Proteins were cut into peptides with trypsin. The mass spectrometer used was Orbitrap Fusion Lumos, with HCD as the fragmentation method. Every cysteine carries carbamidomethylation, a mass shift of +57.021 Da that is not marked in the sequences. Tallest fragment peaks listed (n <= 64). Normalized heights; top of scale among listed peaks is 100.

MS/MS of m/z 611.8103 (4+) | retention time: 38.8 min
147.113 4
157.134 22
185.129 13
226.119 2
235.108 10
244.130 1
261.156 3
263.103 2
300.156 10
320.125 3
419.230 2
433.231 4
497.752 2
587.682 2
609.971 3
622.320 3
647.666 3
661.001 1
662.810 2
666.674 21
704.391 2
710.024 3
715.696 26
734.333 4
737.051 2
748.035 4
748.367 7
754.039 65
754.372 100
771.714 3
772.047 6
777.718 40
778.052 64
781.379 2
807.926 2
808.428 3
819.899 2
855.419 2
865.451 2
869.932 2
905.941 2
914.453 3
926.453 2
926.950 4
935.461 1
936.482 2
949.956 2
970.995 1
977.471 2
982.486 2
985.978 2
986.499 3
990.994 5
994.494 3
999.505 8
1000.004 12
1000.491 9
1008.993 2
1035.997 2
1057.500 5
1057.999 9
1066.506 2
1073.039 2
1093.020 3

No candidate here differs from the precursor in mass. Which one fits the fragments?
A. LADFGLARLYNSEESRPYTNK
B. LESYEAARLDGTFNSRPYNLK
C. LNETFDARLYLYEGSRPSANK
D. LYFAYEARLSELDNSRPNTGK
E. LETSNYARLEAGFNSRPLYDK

Answer: A, LADFGLARLYNSEESRPYTNK. Number of matched b and y ions: 20 for A, 5 for B, 4 for C, 3 for D and 3 for E.

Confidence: near certain
Peaks accounted for: 147.113 = y1+, 157.134 = a2+, 185.129 = b2+, 235.108 = int(DF-CO), 244.130 = y2-NH3+, 261.156 = y2+, 263.103 = int(DF), 300.156 = b3+, 320.125 = int(DFG), 433.231 = y7++, 497.752 = y8++, 609.971 = y15+++, 622.320 = y5+, 647.666 = y16+++, 662.810 = y11++, 666.674 = y17+++, 715.696 = y18+++, 754.039 = y19+++, 754.372 = y19+++ iso1, 777.718 = y20+++, 778.052 = y20+++ iso1, 781.379 = b14-H2O++, 865.451 = y7+, 869.932 = y14-H2O++, 905.941 = y15-NH3++, 914.453 = y15++, 970.995 = y16++, 977.471 = y8-NH3+, 990.994 = y17-NH3++, 994.494 = y8+, 999.505 = y17++, 1000.004 = y17++ iso1, 1073.039 = y18++